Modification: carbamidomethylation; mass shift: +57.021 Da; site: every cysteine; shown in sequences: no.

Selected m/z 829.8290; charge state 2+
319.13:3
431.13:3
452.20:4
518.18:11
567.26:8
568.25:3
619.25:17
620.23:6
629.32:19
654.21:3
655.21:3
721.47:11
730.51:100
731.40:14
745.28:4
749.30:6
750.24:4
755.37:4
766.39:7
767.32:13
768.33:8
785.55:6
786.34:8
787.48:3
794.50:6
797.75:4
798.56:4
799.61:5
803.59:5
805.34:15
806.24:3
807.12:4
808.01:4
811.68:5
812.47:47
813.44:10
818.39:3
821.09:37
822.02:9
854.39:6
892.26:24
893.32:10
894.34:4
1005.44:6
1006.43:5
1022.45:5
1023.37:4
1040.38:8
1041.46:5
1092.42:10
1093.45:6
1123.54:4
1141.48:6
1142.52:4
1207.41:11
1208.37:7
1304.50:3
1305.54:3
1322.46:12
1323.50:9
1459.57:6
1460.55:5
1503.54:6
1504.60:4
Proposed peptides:
1. AQHDDSLSWTSCDH | 99%
Theoretical neutral mass: 1657.6427 Da
Precursor mass error: +0.5 ppm
Matched intensity: 69%
Termini: one end was not made by the enzyme
Order not shown by the fragments: A1-Q2, C12-D13
Identified fragments: b(3)-18 319.13 | y(3) 431.13 | b(4) 452.20 | y(4) 518.18 | b(5) 567.26 | b(5)+i 568.25 | y(5) 619.25 | y(5)+i 620.23 | b(6) 654.21 | y(12)-18^2 721.47 | y(12)^2 730.51 | b(7)-18 749.30 | b(7) 767.32 | b(7)+i 768.33 | y(6) 805.34 | y(6)+i 806.24 | precursor-18^2 821.09 | b(8) 854.39 | y(7) 892.26 | y(7)+i 893.32 | y(8) 1005.44 | y(8)+i 1006.43 | b(9)-18 1022.45 | b(9) 1040.38 | b(9)+i 1041.46 | y(9) 1092.42 | y(9)+i 1093.45 | b(10)-18 1123.54 | b(10) 1141.48 | b(10)+i 1142.52 | y(10) 1207.41 | y(10)+i 1208.37 | y(11)-18 1304.50 | y(11)-18+i 1305.54 | y(11) 1322.46 | y(11)+i 1323.50 | y(12) 1459.57 | y(12)+i 1460.55 | b(13) 1503.54 | b(13)+i 1504.60

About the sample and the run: Spectra from Orbitrap Fusion ETD, fragmentation method CID. Fragment m/z values are accurate only to about 0.5. The sample consists of synthetic peptides.